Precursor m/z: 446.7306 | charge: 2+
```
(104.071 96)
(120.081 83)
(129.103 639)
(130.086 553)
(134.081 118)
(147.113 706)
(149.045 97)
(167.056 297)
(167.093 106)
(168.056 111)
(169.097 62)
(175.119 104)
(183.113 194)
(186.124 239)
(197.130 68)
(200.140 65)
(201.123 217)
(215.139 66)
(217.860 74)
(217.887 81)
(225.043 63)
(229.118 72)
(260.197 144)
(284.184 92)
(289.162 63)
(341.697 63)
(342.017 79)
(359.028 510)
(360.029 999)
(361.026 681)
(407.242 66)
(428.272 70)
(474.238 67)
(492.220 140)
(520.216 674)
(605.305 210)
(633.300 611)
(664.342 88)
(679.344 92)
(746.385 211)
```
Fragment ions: y1 +K 147.113, y5 679.344, y1-H2O 129.103, y1-NH3 130.086, a2 186.124
Rank 1: NVNLW(kyn)DK
Chance of being right: 0.35
Other candidates: RGSSSRDK [0.05]; another sequence or form [0.60]
More than one sequence is compatible with the scan.
Observed mass: 891.447 Da

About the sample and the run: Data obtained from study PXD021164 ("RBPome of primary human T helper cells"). organism=Homo sapiens. Experimental condition: material: CD4+ T helper cells (TH0 culture); treatment: UV crosslinking; extract: oligo-dT RNA interactome capture eluate, RNase treated. Digestion protease: trypsin. Instrument = Q Exactive HF; fragmentation = HCD.